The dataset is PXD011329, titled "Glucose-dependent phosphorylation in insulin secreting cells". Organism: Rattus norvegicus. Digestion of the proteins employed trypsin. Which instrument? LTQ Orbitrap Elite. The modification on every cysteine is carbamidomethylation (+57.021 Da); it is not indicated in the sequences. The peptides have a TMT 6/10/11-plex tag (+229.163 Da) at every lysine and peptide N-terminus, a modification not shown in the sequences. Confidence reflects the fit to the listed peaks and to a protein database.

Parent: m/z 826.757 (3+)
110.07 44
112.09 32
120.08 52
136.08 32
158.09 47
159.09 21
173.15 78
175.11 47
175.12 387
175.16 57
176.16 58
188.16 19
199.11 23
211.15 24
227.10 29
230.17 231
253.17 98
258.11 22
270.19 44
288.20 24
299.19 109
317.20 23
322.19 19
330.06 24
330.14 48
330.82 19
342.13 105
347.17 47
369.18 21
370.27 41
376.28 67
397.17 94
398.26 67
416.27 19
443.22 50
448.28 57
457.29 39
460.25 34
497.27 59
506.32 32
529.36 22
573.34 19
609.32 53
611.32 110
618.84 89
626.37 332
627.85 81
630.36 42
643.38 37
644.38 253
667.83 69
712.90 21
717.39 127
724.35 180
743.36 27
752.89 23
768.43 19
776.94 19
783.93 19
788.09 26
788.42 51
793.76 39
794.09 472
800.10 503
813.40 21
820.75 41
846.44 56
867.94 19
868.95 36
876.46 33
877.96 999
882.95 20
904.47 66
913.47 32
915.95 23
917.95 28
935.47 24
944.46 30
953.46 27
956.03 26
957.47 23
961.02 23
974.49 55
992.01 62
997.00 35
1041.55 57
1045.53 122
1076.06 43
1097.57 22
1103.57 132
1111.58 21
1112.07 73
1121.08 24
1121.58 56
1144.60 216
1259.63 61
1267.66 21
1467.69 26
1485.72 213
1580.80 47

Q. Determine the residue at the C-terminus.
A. Arginine, R.

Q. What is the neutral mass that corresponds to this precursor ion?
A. Take the m/z, subtract 1.00728, multiply what remains by 3, and you get 2477.249 Da.

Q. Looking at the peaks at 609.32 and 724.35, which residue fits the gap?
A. The difference is 115.03, which corresponds to aspartate (D), residue mass 115.03.

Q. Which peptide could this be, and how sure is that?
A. S[+79.9663]VIDLRPEDVAQESGILGDR (confident)

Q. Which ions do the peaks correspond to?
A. y16++ 877.96, precursor-H3PO4+++ 794.09, y1+ 175.12, b4-H3PO4+ 626.37, intact tag 230.17, y11+ 1144.60, y14+ 1485.72, b4+ 724.35, y7+ 717.39, y10+ 1045.53, internal-PED 342.13, b1+ 397.17, b9-H3PO4++ 618.84, b9++ 667.83, b2-H3PO4+ 398.26, b15-H3PO4++ 904.47, y18++ 992.01, y12+ 1259.63, b6++ 497.27, y19++ 1041.55, b6-H3PO4++ 448.28, y8+ 846.44, y9+ 974.49, b3+ 609.32, y4-NH3+ 443.22, y3-NH3+ 330.14, y3+ 347.17, y1-NH3+ 158.09, internal-LR 270.19, y6+ 630.36, precursor-H2O+++ 820.75, y16-H2O++ 868.95, y4+ 460.25, imm R-NH3 112.09, b15-H2O++ 944.46, internal-PE 227.10, b15++ 953.46, y14++ 743.36, y14-H2O+ 1467.69, y17++ 935.47, y9-NH3+ 957.47, internal-PE-CO 199.11, b16-H3PO4++ 961.02, b14-H2O++ 915.95, b11++ 752.89, internal-QE 258.11, a1+ 369.18, y5+ 573.34

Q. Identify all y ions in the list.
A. y1, y3, y4, y5, y6, y7, y8, y9, y10, y11, y12, y14, y16, y17, y18 and y19.

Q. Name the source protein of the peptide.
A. Synaptotagmin-like protein 4 (Sytl4, Q8VHQ7), residues 274 to 293.

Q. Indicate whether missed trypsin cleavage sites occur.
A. No.